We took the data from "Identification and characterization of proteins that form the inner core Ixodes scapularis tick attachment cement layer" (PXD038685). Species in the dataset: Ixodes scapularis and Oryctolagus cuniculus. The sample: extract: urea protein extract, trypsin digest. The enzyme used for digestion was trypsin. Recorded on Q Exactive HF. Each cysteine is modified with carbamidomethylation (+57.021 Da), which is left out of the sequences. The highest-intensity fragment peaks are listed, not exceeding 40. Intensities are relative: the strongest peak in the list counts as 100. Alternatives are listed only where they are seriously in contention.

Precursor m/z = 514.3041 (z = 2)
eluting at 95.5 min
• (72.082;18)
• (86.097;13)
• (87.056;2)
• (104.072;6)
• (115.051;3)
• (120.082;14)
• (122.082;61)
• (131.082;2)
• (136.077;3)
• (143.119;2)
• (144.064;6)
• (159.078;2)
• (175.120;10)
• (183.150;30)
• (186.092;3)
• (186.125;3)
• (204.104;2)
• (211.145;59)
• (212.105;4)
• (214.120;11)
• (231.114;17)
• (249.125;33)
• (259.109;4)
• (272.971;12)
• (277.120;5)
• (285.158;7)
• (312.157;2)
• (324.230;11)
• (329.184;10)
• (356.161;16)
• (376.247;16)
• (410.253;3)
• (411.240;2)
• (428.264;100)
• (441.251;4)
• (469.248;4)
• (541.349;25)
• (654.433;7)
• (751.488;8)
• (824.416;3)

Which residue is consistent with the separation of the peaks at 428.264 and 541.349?
The gap comes to 113.085. The residue that fits is leucine or isoleucine (L/I), residue mass 113.084.

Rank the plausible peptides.
1. EFPLIPVGR 0.99

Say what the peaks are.
- Imm-V, 72.082
- Imm-L/I, 86.097
- Imm-F, 120.082
- y1, 175.120
- int PL-CO, 183.150
- int PL, 211.145
- a2, 249.125
- b2-H2O, 259.109
- b2, 277.120
- int PLI, 324.230
- b3-H2O, 356.161
- y7^2+, 376.247
- y4-H2O, 410.253
- y4-NH3, 411.240
- y4, 428.264
- b4-H2O, 469.248
- y5, 541.349
- y6, 654.433
- y7, 751.488

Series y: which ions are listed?
y1, y4, y5, y6 and y7.